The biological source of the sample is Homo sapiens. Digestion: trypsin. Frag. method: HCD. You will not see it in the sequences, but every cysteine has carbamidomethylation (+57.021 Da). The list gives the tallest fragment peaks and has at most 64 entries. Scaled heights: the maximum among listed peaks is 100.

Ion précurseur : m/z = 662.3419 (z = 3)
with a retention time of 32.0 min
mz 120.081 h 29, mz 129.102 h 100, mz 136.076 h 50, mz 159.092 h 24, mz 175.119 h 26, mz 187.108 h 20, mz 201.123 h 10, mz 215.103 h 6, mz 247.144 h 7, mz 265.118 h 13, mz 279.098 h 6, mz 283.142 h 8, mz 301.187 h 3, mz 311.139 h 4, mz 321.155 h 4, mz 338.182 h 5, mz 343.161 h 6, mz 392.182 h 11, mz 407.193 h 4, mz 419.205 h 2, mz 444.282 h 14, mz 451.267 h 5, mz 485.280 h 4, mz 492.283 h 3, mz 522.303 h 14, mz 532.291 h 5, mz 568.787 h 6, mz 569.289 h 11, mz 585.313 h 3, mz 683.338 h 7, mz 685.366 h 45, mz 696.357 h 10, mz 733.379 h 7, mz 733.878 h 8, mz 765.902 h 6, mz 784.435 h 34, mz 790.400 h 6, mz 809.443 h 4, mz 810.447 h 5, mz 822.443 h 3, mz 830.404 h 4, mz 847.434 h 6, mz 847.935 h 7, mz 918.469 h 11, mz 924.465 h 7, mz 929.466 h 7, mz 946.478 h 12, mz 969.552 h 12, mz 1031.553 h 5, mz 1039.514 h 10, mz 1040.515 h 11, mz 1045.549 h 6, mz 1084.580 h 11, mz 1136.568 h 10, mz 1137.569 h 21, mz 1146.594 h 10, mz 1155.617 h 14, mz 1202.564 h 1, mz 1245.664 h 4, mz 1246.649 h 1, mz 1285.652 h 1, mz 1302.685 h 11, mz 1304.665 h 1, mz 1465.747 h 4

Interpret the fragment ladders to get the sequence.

Neutral mass 1984.004 Da (precursor m/z 662.3419, 3+).

Starting from water plus a proton (19.018), the y series reads from the C-terminus:
y1 175.119: +156.101 = R
y2 338.182: +163.063 = Y
y3 451.267: +113.085 = L/I
y4 522.303: +71.036 = A
y5 685.366: +163.063 = Y
y6 784.435: +99.069 = V
y8 969.552: +185.117 = a gap, perhaps G + K
y9 1084.580: +115.028 = D
y10 1155.617: +71.037 = A
y11 1302.685: +147.068 = F
y12 1465.747: +163.062 = Y
Interval from the last y ion to the full peptide (MH+): 519.26 = residues left unassigned

b ladder, starting at 1.007 for a proton, read from the N-terminus:
b(n) 407.193: +406.186 = residues left unassigned
b(n) 683.338: +276.145 = a gap, perhaps L/I + Y
b(n) 830.404: +147.066 = F

b 407.193 plus y 1465.747 differs from the neutral mass plus two protons by 113.08 = L/I

Partial sequence: (406.186 Da)LYFAD(185.117 Da)VYALYR. I and L are not distinguished.

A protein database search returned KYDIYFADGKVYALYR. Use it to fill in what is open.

KYD accounts for the 406.186 gap (calc. 406.185).
GK accounts for the 185.117 gap (calc. 185.116).
Total: 1984.009 Da calculated, 1984.004 Da from the precursor.

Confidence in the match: confident
Ions assigned: 175.12 -> y1, 338.18 -> y2, 451.27 -> y3, 522.30 -> y4, 685.37 -> y5, 784.44 -> y6, 969.55 -> y8, 485.28 -> y8^2+, 1084.58 -> y9, 1155.62 -> y10, 1302.69 -> y11, 1465.75 -> y12, 733.38 -> y12^2+, 847.43 -> y14^2+, 407.19 -> b3, 683.34 -> b5, 830.40 -> b6, 321.16 -> y2-NH3, 1285.65 -> y11-NH3, 279.10 -> int. YD, 283.14 -> int. YF-CO, 311.14 -> int. YF, 392.18 -> int. YDI, 120.08 -> immonium F, 136.08 -> immonium Y, 733.88 -> y12^2+ M+1, 847.94 -> y14^2+ M+1